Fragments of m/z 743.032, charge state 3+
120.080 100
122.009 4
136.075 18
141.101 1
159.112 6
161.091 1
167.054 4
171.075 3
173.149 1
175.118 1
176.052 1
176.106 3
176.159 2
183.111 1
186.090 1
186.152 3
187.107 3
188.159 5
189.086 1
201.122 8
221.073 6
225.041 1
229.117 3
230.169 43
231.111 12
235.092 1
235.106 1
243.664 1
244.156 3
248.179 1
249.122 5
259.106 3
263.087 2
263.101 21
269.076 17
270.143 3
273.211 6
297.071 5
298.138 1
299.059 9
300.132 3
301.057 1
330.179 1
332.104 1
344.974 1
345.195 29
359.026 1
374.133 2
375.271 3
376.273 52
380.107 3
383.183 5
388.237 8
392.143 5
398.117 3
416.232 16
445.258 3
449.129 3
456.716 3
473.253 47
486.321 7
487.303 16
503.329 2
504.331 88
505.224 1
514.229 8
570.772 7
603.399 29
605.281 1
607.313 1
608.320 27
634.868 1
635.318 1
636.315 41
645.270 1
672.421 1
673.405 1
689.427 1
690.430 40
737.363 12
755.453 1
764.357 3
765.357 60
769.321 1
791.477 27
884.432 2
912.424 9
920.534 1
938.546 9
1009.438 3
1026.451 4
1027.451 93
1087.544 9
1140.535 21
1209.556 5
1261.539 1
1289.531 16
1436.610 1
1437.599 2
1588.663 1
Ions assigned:
imm F: 120.080
imm Y: 136.075
SV-28 internal: 159.112
TS-28 internal: 161.091
TS-18 internal: 171.075
SV internal: 187.107
TS internal: 189.086
DI-28 internal: 201.122
DI internal: 229.117
whole tag: 230.169
FT-18 internal: 231.111
IC[Methylthio]-28 internal: 235.092
FD-28 internal: 235.106
y2-17^2: 244.156
FT internal: 249.122
IC[Methylthio] internal: 263.087
FD internal: 263.101
C[Methylthio]F-28 internal: 269.076
C[Methylthio]F internal: 297.071
b1: 345.195
EFD-18 internal: 374.133
y1: 376.273
C[Methylthio]FT-18 internal: 380.107
a2: 388.237
EFD internal: 392.143
C[Methylthio]FT internal: 398.117
b2: 416.232
a3: 445.258
b3: 473.253
y2-18: 486.321
y2-17: 487.303
y2: 504.331
EFDI internal: 505.224
y3: 603.399
a4: 608.320
b4: 636.315
y4-18: 672.421
y4-17: 673.405
y4: 690.430
a5: 737.363
b5: 765.357
y5: 791.477
a6: 884.432
b6: 912.424
y6-18: 920.534
y6: 938.546
b7-18: 1009.438
b7: 1027.451
y7: 1087.544
b8: 1140.535
a9: 1261.539
b9: 1289.531
b10: 1436.610
Best match: [TMT6plex]-DAGYEFDIC[Methylthio]FTSVQK[TMT6plex]
Certainty: 99%
PTMs: a TMT 6/10/11-plex tag on the N-terminus, methylthio (MMTS) blocking on C9 and a TMT 6/10/11-plex tag on K15 | Explained intensity: 88% | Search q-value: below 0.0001 | Order taken from the database: none

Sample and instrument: Organisms in this study: Mus musculus and Rattus norvegicus. The digest was prepared with trypsin. Instrument: Q Exactive HF.